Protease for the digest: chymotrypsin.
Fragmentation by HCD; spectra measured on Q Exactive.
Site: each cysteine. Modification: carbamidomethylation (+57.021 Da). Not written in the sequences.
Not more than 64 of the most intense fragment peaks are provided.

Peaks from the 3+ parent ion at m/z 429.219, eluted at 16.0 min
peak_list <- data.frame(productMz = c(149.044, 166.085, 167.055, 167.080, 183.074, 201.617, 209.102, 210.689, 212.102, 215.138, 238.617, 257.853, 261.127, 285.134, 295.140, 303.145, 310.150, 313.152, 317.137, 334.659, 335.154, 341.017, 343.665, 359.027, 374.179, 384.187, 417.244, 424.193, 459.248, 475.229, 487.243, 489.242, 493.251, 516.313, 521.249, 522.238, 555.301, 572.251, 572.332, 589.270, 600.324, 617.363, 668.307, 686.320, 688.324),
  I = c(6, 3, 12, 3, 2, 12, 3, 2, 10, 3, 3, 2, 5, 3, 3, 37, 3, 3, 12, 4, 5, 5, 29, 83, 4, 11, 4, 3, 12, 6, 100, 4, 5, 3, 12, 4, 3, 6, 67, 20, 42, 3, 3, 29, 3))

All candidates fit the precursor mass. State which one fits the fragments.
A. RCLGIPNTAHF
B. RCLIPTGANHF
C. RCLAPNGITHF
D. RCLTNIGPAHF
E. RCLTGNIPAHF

Option A: RCLGIPNTAHF. The number of matched b and y ions is 11 for A, 3 for B, 3 for C, 4 for D and 4 for E.

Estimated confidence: secure
Marked peaks: {"166.085": "y1", "209.102": "int AH", "212.102": "int PN", "285.134": "y2-H2O", "295.140": "y5^2", "303.145": "y2", "310.150": "int TAH", "313.152": "int PNT", "317.137": "b2", "334.659": "y6-H2O^2", "335.154": "y6-NH3^2", "343.665": "y6^2", "374.179": "y3", "384.187": "int PNTA", "424.193": "int NTAH", "459.248": "a4", "475.229": "y4", "487.243": "b4", "572.251": "y5-NH3", "572.332": "a5", "589.270": "y5", "600.324": "b5", "668.307": "y6-H2O", "686.320": "y6"}